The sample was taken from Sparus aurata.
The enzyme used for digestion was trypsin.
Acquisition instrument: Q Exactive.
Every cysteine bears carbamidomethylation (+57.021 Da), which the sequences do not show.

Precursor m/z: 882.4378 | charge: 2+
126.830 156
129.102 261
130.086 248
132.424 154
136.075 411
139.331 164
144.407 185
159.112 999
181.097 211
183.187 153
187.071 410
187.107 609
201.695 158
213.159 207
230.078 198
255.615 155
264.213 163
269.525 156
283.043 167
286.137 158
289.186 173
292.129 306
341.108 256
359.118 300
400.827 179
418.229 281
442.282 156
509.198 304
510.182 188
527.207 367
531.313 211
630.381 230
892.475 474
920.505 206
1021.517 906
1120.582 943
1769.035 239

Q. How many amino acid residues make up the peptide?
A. Residue count: 17.

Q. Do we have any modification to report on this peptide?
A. Nope.

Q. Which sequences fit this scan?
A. SVGDGEVVEFDVIEAAK
Match confidence: secure, 99%
Other possibilities: nothing close

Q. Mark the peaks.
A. 129.102 is y1-H2O, 130.086 is y1-NH3, 159.112 is a2, 187.071 is int. GE, 187.107 is b2, 213.159 is int. VI, 230.078 is int. GDG, 286.137 is int. GEV, 289.186 is y3, 359.118 is int. GDGE, 418.229 is y4, 527.207 is b6-H2O, 531.313 is y5, 630.381 is y6, 892.475 is y8, 1021.517 is y9, 1120.582 is y10